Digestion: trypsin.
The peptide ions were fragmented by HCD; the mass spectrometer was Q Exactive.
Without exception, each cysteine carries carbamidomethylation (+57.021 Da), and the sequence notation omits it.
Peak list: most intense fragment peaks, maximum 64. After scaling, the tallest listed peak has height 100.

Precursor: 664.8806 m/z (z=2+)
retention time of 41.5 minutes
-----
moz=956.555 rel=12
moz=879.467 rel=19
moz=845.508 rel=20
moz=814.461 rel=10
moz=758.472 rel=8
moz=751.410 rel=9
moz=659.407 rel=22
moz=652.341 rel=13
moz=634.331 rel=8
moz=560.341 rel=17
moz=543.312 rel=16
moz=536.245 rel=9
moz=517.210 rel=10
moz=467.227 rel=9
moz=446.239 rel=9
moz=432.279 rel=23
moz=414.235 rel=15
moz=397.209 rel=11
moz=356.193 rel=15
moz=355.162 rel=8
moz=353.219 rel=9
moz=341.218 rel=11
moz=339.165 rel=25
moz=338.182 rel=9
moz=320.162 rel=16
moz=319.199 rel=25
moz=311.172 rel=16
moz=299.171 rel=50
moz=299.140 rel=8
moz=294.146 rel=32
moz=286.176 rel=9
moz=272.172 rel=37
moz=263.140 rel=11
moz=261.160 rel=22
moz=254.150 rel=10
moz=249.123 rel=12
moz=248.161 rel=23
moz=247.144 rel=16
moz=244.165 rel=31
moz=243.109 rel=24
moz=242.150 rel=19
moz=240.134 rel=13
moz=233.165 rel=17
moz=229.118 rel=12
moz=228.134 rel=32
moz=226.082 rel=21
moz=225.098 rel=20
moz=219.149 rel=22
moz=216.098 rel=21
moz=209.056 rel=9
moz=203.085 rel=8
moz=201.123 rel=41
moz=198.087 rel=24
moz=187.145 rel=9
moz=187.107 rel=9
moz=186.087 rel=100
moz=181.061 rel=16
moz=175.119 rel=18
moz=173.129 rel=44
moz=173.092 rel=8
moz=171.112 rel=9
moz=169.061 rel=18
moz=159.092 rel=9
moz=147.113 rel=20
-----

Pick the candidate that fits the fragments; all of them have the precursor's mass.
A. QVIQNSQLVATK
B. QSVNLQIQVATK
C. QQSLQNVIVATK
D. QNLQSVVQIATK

D, QNLQSVVQIATK. Per candidate, the matched b and y ions number 6 for A, 5 for B, 3 for C and 10 for D.

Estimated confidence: near certain, 99%
Annotated peaks: y3 at 319.199, b3-NH3 at 339.165, b2 at 243.109, y4 at 432.279, y2 at 248.161, y6 at 659.407, b2-NH3 at 226.082, y8 at 845.508, b2-H2O at 225.098, y1 at 147.113, b8-H2O at 879.467, y5 at 560.341, y5-NH3 at 543.312, internal QSVV at 414.235, b3 at 356.193, b6-H2O at 652.341, internal VQI at 341.218, internal SVV at 286.176, b3-H2O at 338.182, b7-H2O at 751.410, b4-NH3 at 467.227, y7 at 758.472